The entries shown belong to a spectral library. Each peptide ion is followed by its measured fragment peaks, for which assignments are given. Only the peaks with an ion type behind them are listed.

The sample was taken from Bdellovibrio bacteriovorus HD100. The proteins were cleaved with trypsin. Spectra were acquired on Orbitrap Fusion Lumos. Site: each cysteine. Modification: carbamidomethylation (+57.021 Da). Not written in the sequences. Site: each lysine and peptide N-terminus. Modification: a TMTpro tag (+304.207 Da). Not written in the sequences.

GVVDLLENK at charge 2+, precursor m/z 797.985
305.213 | 237 <intact tag>
334.243 | 29 <a1>
362.235 | 240 <b1>
433.307 | 173 <a2>
451.318 | 380 <y1>
461.303 | 390 <b2>
532.376 | 58 <a3>
560.372 | 297 <b3>
565.361 | 466 <y2>
675.398 | 1000 <b4>
694.405 | 428 <y3>
760.491 | 50 <a5>
788.481 | 525 <b5>
789.473 | 236 <precursor-17(2+)>
807.487 | 278 <y4>
873.570 | 76 <a6>
901.564 | 521 <b6>
920.570 | 398 <y5>
1030.605 | 322 <b7>
1035.595 | 231 <y6>
1116.653 | 38 <y7-18>
1134.664 | 194 <y7>
1144.650 | 188 <b8>
1233.744 | 52 <y8>
Estimated confidence: 0.99